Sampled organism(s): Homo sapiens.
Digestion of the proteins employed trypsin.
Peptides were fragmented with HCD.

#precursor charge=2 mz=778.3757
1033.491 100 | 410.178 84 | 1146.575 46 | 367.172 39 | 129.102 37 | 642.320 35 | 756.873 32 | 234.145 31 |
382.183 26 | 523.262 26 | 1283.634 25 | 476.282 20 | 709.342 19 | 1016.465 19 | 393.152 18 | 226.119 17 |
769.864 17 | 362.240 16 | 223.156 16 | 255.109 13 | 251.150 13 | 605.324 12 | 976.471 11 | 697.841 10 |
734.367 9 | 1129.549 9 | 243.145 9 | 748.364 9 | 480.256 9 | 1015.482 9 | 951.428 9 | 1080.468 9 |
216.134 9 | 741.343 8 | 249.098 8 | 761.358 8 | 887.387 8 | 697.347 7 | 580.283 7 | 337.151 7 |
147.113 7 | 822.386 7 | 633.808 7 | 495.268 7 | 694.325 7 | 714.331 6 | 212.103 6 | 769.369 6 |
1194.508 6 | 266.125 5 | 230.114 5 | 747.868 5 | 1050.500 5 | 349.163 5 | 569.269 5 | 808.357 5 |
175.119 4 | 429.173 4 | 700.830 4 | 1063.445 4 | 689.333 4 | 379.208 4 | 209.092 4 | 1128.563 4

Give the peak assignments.
147.11: y1 +K
234.15: y2 +S
362.24: y3 +K
476.28: y4 +N
605.32: y5 +E
734.37: y6 +E
976.47: y8 +NQ
1033.49: y9 +G
1146.58: y10 +I
1283.63: y11 +H
642.32: y11^2
410.18: b3 +[+43.0058]-TQH
523.26: b4 +I
580.28: b5 +G
694.33: b6 +N
822.39: b7 +Q
951.43: b8 +E
1080.47: b9 +E
1194.51: b10 +N
129.10: y1-H2O
216.13: y2-H2O
1015.48: y9-H2O
1016.47: y9-NH3
1128.56: y10-H2O
1129.55: y10-NH3
633.81: y11-NH3^2
697.35: y12-H2O^2
697.84: y12-NH3^2
255.11: b2-H2O
393.15: b3-NH3
1063.45: b9-NH3
382.18: a3
495.27: a4
769.37: precursor-H2O^2
769.86: precursor-NH3^2
223.16: internal HI-CO
243.15: internal NK
251.15: internal HI
266.13: internal QH
379.21: internal QHI
429.17: internal GNQE

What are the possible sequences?
[+43.0058]-TQHIGNQEENKSK
Probability: 99%
Runners-up: -